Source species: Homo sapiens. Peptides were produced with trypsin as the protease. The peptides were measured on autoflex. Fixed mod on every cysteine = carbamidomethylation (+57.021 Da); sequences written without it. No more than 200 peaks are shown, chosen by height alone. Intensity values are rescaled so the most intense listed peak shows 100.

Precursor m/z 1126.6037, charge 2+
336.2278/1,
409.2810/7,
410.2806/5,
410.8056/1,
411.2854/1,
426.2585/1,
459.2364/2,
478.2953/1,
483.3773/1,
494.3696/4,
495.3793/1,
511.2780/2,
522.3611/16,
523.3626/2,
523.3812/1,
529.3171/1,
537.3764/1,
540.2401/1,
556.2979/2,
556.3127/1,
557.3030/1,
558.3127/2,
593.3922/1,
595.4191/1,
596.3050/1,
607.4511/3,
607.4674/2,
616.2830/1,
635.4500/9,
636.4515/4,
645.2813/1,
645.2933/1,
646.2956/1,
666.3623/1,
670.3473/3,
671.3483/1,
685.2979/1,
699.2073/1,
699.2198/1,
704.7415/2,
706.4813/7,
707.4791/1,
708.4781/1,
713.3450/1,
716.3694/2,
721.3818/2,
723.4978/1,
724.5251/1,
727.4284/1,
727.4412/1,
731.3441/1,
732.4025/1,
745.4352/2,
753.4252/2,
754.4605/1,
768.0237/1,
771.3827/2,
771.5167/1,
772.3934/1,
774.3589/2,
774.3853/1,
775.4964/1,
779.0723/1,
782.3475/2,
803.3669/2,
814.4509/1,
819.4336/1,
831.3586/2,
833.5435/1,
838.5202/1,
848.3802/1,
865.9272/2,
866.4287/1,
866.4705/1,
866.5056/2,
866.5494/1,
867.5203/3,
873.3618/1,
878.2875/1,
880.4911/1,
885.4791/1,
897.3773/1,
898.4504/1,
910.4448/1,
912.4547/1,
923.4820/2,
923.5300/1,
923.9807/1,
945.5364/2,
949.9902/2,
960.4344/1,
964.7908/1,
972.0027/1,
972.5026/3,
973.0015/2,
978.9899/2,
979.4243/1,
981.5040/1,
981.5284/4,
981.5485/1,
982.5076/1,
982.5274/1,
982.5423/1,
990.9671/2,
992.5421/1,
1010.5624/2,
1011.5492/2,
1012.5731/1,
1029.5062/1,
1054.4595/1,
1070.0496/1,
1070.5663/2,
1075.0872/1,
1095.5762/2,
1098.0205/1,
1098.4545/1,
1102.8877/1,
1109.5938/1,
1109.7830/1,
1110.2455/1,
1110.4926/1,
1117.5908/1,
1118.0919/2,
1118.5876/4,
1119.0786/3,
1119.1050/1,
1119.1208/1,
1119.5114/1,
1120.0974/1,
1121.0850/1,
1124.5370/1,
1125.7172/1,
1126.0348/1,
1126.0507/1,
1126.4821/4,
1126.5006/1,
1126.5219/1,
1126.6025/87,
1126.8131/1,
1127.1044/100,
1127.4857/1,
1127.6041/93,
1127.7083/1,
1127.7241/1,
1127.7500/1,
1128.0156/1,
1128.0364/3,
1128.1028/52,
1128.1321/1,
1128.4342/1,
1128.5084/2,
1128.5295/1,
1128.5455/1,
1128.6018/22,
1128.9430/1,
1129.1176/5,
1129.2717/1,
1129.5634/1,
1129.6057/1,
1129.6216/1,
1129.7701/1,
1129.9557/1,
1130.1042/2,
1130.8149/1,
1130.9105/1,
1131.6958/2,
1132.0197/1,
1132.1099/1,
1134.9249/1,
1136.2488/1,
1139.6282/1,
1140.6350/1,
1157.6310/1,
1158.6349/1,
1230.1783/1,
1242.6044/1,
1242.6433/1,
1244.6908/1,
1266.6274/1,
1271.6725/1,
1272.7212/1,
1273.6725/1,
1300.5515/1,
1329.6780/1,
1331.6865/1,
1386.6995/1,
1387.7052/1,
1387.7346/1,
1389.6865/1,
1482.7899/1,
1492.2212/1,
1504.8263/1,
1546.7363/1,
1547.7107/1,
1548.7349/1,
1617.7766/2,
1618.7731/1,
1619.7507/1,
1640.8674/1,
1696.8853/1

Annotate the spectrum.
ion	m/z
b4	409.2810
a5	494.3696
b5	522.3611
b5 iso1	523.3626
y4	556.2979
y4 iso1	557.3030
a6	607.4511
b6	635.4500
b6 iso1	636.4515
y5	670.3473
y5 iso1	671.3483
b7	706.4813
b7 iso1	707.4791
y6	771.3827
a8	838.5202
y15^2	865.9272
y15^2 iso1	866.4287
y7-18	866.4705
b8	866.5056
b9	923.5300
y17^2	972.0027
y8	981.5284
y8 iso1	982.5274
b10-18	992.5421
b10	1010.5624
y19^2	1070.0496
y9	1095.5762
precursor-18^2	1117.5908
precursor-17^2	1118.0919
precursor-17^2 iso1	1118.5876
precursor^2	1126.6025
precursor^2 iso1	1127.1044
precursor^2 iso2	1127.6041
b11-18	1139.6282
b11-18 iso1	1140.6350
b11	1157.6310
b11 iso1	1158.6349
y10	1242.6433
b12	1271.6725
y11	1329.6780
y12	1386.6995
y12 iso1	1387.7052
y13	1546.7363
y14	1617.7766
y14 iso1	1618.7731
b16	1696.8853

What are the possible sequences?
IPVVLLACGSFNPITNMHLR
Match confidence: 99%

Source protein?
Nicotinamide/nicotinic acid mononucleotide adenylyltransferase 3 (NMNAT3, Q96T66), residues 5 to 24.

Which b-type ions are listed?
b4, b5, b6, b7, b8, b9, b10, b11, b12 and b16.